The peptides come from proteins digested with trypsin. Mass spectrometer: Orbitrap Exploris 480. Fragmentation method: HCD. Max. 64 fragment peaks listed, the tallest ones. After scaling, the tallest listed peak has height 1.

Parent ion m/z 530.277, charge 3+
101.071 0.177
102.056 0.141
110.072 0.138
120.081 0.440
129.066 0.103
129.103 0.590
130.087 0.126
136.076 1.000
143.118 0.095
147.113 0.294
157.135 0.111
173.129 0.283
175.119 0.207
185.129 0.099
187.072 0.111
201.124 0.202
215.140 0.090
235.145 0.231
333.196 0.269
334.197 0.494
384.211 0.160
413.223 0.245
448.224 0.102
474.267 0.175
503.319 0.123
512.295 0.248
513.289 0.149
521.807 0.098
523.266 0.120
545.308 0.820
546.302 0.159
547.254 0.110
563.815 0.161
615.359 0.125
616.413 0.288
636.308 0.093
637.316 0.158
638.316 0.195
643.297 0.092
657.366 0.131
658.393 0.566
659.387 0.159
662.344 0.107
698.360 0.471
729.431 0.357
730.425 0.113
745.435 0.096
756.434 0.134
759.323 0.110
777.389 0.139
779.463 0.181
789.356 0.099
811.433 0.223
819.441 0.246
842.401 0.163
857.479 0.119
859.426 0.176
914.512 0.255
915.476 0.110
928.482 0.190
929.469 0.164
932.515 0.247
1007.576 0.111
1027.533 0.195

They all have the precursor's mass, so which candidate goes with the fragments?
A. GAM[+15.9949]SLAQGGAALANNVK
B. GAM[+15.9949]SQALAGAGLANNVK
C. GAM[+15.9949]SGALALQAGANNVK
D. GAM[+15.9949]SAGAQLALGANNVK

GAM[+15.9949]SLAQGGAALANNVK, labeled A. Matched fragment ions of the b and y series: 11 for A, 7 for B, 6 for C and 5 for D.

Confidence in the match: 99%
Interpreted peaks:
- 147.113: y1
- 474.267: y4
- 545.308: y5
- 658.393: y6
- 729.431: y7
- 857.479: y9
- 914.512: y10
- 657.366: y14^2+
- 129.066: b2
- 547.254: b6
- 789.356: b9
- 129.103: y1-H2O
- 130.087: y1-NH3
- 101.071: a2
Probable second peptide in the scan: RQQVADLYIDKLK (3+, m/z 530.64): y4 503.319, b4 512.295, b6 698.360, y8 1007.576